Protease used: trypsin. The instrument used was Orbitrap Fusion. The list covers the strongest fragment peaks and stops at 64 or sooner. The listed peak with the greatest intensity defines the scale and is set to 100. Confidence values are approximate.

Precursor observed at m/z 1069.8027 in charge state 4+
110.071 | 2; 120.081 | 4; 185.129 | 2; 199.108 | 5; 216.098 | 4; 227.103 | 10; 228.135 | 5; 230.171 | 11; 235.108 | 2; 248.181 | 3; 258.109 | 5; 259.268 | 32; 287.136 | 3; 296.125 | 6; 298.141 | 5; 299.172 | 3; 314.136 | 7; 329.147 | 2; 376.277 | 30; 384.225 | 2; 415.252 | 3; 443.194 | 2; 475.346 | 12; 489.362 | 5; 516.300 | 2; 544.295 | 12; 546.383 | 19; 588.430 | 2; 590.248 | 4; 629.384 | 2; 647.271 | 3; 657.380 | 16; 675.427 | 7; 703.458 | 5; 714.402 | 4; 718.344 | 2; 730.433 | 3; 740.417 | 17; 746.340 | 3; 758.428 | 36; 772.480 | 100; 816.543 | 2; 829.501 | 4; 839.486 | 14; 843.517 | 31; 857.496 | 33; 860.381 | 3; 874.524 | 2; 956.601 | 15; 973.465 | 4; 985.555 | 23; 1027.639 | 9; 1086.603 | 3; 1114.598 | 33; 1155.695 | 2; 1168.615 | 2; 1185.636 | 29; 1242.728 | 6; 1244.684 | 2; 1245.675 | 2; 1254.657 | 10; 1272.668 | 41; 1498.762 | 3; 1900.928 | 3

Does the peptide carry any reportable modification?
Yes, the peptide carries a TMT 6/10/11-plex tag on the N-terminus and a TMT 6/10/11-plex tag on K38.

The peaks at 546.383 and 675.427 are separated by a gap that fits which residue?
The residue mass of glutamate (E) is 129.043, which matches the gap of 129.044.

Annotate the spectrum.
376.277 [y1]; 475.346 [y2]; 546.383 [y3]; 675.427 [y4]; 772.480 [y5]; 843.517 [y6]; 956.601 [y7]; 1027.639 [y8]; 1155.695 [y9]; 1242.728 [y10]; 415.252 [b2]; 544.295 [b3]; 657.380 [b4]; 758.428 [b5]; 857.496 [b6]; 985.555 [b7]; 1114.598 [b8]; 1185.636 [b9]; 1272.668 [b10]; 1498.762 [b12]; 740.417 [b5-H2O]; 839.486 [b6-H2O]; 1168.615 [b9-NH3]; 1254.657 [b10-H2O]; 1900.928 [b16-H2O]; 516.300 [a3]; 629.384 [a4]; 730.433 [a5]; 829.501 [a6]; 1086.603 [a8]; 185.129 [internal IA]; 199.108 [internal PE-CO]; 216.098 [internal SQ]; 227.103 [internal PE]; 228.135 [internal VQ]; 235.108 [internal SF]; 258.109 [internal QE]; 287.136 [internal SQA]; 296.125 [internal SPE-H2O]; 298.141 [internal APE]; 299.172 [internal NIA]; 314.136 [internal SPE]; 329.147 [internal QEA]; 384.225 [internal GVNI]; 590.248 [internal PESFE]; 647.271 [internal PESFEG]; 120.081 [immonium F]; 230.171 [cleaved tag]

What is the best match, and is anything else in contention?
[TMT6plex]-GQELTVQEASPESFEGVNIALFSAGGSVSQALAPEAVK[TMT6plex]
P(correct): 0.90

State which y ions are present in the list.
y1, y2, y3, y4, y5, y6, y7, y8, y9 and y10.

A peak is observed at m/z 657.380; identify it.
mz=657.380; ion=b4; description=the first 4 residues (GQEL), charge 1+